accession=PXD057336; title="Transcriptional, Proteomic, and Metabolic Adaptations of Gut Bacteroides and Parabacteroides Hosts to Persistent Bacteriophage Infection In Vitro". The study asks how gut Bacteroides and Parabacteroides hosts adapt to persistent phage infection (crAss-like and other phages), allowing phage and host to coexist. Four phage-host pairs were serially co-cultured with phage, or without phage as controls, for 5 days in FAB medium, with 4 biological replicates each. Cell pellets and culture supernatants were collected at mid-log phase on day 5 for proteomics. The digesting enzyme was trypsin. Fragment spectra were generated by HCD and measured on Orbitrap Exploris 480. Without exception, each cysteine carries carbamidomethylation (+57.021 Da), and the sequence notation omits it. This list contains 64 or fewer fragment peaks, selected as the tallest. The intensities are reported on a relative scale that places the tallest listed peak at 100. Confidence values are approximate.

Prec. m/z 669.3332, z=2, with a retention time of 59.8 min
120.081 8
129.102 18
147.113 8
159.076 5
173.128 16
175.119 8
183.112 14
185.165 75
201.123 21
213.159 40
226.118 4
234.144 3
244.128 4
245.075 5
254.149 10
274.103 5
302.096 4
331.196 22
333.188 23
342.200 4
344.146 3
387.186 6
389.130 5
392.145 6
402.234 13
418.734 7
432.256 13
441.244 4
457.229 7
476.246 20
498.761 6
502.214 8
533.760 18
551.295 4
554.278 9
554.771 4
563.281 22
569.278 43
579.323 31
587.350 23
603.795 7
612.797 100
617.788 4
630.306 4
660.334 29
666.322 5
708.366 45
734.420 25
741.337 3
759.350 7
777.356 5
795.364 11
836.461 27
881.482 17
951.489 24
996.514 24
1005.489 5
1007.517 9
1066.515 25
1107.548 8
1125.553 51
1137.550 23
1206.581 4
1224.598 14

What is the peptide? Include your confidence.
LSADDKEFVGTR
Probability correct: 99%
Close rivals: none

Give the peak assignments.
y(11)++ at 612.797 | y(6)+ at 708.366 | y(10)++ at 569.278 | y(5)+ at 579.323 | prec-H2O++ at 660.334 | y(7)+ at 836.461 | y(9)+ at 1066.515 | y(8)+ at 951.489 | y(3)+ at 333.188 | y(10)+ at 1137.550 | b(2)+ at 201.123 | y(8)++ at 476.246 | y(9)++ at 533.760 | a(2)+ at 173.128 | b(2)-H2O+ at 183.112 | y(4)+ at 432.256 | b(3)-H2O+ at 254.149 | y(1)+ at 175.119 | Imm-F at 120.081 | b(5)+ at 502.214 | y(11)-H2O++ at 603.795 | b(7)+ at 759.350 | y(7)++ at 418.734 | b(4)+ at 387.186 | int SADD at 389.130 | int SA at 159.076 | int SAD at 274.103 | b(9)+ at 1005.489 | int DK at 244.128 | b(6)+ at 630.306 | int ADD at 302.096 | y(11)-H2O+ at 1206.581 | b(7)-H2O+ at 741.337

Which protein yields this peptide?
DUF4988 domain-containing protein (DWX27_08200, A0A412P9Z9, Bacteroides intestinalis), residues 263 to 274; it is shared, with other genes numbering 3.

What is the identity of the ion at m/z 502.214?
At m/z 502.214 the ion is b(5)+, which denotes the first 5 residues (LSADD), charge 1+.

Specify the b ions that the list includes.
b2, b4, b5, b6, b7 and b9.

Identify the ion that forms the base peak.
The peak at m/z 612.797 is assigned to y(11)++, which represents the last 11 residues (SADDKEFVGTR), charge 2+.